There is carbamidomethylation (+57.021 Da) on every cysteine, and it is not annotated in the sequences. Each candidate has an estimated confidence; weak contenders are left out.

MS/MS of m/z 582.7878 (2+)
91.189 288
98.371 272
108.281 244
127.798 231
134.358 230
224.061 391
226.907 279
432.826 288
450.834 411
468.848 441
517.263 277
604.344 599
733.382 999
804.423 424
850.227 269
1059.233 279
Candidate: VNM(+15.99)AELTSQR (probable, 90%)
Mods: oxidation on M3
Molecular formula: C46H81N15O18S
Calculated mass: 1163.5605 Da
Error: +0.5 ppm
Matched intensity: 34%
Backbone bonds with an ion: 3 of 9
Order taken from the database: V1-M3, L6-R10
Assignments: 604.344 (y5+) | 733.382 (y6+) | 804.423 (y7+)

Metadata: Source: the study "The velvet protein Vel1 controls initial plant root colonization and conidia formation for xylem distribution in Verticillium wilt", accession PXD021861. Species of origin: Verticillium dahliae JR2. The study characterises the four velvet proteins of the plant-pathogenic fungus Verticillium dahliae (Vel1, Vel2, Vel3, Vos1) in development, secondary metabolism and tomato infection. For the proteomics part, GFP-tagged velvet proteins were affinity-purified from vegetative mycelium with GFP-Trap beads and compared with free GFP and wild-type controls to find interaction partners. The sample: strain: JR2; material: mycelium; medium: potato dextrose medium; time: 72 h growth; extract: GFP-Trap affinity pull-down. Peptides were generated by digestion with trypsin. Instrument = Q Exactive HF. The peak lists were processed by MaxQuant, which moves fragments of known charge to their 1+ m/z.